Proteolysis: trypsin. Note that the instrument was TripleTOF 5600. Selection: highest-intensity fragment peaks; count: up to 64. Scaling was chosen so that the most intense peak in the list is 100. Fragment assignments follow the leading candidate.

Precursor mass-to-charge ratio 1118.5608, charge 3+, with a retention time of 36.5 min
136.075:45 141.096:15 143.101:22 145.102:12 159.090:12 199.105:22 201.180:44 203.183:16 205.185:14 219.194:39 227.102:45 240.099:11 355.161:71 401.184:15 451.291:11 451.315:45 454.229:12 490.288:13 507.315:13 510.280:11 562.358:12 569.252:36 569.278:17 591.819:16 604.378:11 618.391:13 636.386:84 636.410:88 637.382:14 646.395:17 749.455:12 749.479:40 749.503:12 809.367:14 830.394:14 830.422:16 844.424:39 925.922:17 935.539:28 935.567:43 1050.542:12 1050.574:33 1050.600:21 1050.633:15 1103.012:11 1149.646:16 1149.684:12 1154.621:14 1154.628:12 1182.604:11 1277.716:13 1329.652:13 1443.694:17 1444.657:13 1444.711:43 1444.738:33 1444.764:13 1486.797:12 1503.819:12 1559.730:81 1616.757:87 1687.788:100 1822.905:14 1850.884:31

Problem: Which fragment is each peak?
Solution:
* 136.075 = imm Y
* 159.090 = imm W
* 199.105 = int(PE-CO)
* 227.102 = int(PE)
* 355.161 = int(PEQ)
* 451.315 = y(1)
* 454.229 = int(PEQV)
* 490.288 = b(2)
* 510.280 = b(6)^2+
* 562.358 = y(2)-NH3
* 569.252 = int(PEQVD)
* 591.819 = b(7)^2+
* 618.391 = a(3)
* 636.386 = y(3)
* 646.395 = b(3)
* 749.479 = y(4)
* 925.922 = b(13)^2+
* 935.567 = y(5)
* 1050.600 = y(6)
* 1103.012 = b(16)^2+
* 1149.646 = y(7)
* 1154.621 = a(7)
* 1182.604 = b(7)
* 1277.716 = y(8)
* 1443.694 = b(22)-NH3^2+
* 1444.711 = b(9)
* 1486.797 = y(10)-NH3
* 1503.819 = y(10)
* 1559.730 = b(10)
* 1616.757 = b(11)
* 1687.788 = b(12)
* 1850.884 = b(13)

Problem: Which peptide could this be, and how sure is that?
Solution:
* [+304.2054]-GQRPEFYFDDGAYPEQVDWIGQK[+304.2054] | 99%

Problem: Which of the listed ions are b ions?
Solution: b2, b3, b6, b7, b9, b10, b11, b12, b13 and b16.

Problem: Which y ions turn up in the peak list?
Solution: y1, y3, y4, y5, y6, y7, y8 and y10.

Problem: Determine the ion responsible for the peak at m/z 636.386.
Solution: m/z 636.386 = y(3); the last 3 residues (GQK), charge 1+.

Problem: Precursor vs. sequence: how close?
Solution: The theoretical value, m/z 1118.5611, yields a relative error of -0.3 ppm.